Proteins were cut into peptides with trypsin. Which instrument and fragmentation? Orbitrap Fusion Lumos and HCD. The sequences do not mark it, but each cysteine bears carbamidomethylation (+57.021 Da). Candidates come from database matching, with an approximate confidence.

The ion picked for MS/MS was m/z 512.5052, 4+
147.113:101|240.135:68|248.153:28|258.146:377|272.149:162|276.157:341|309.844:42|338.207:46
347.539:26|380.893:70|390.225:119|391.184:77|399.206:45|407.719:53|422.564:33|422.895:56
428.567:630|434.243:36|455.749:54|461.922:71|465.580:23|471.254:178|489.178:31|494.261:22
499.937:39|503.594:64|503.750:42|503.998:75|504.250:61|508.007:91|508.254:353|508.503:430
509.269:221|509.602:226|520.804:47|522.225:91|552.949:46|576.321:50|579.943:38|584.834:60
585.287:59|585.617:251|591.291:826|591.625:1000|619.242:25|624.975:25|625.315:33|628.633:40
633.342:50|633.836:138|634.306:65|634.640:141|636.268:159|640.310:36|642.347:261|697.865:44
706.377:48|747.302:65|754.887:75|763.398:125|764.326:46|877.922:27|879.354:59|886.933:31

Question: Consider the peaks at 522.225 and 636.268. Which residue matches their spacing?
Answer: Observed 114.043, residue mass 114.043, matched to asparagine (N).

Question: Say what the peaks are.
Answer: 147.113 [y1 +K]; 276.157 [y2 +E]; 391.184 [y3 +D]; 522.225 [y4 +M]; 636.268 [y5 +N]; 764.326 [y6 +Q]; 879.354 [y7 +D]; 407.719 [b6²⁺]; 309.844 [b7³⁺ +L]; 520.804 [b8²⁺ +I]; 347.539 [b8³⁺]; 584.834 [b9²⁺ +Q]; 390.225 [b9³⁺]; 642.347 [b10²⁺ +D]; 428.567 [b10³⁺]; 706.377 [b11²⁺ +Q]; 471.254 [b11³⁺]; 763.398 [b12²⁺ +N]; 509.269 [b12³⁺]; 552.949 [b13³⁺ +M]; 591.291 [b14³⁺ +D]; 634.306 [b15³⁺ +E]; 258.146 [y2-H2O]; 619.242 [y5-NH3]; 747.302 [y6-NH3]; 399.206 [b6-NH3²⁺]; 455.749 [b7-NH3²⁺]; 576.321 [b9-NH3²⁺]; 633.342 [b10-H2O²⁺]; 633.836 [b10-NH3²⁺]; 697.865 [b11-NH3²⁺]; 754.887 [b12-NH3²⁺]; 877.922 [b14-NH3²⁺]; 508.007 [precursor-H2O⁴⁺]; 508.254 [precursor-NH3⁴⁺]; 489.178 [internal DQNM]; 508.503 [precursor-NH3⁴⁺ isotope]; 509.602 [b12³⁺ isotope]; 591.625 [b14³⁺ isotope]; 634.640 [b15³⁺ isotope]

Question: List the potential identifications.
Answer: ERTRRDLIQDQNMDEK
Estimated confidence: 99%

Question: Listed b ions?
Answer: b6, b7, b8, b9, b10, b11, b12, b13, b14 and b15.

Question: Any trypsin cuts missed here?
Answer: The peptide has 3, after R2, R4 and R5.

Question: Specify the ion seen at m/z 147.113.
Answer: The m/z 147.113 peak is y1, meaning the last residue (K), charge 1+.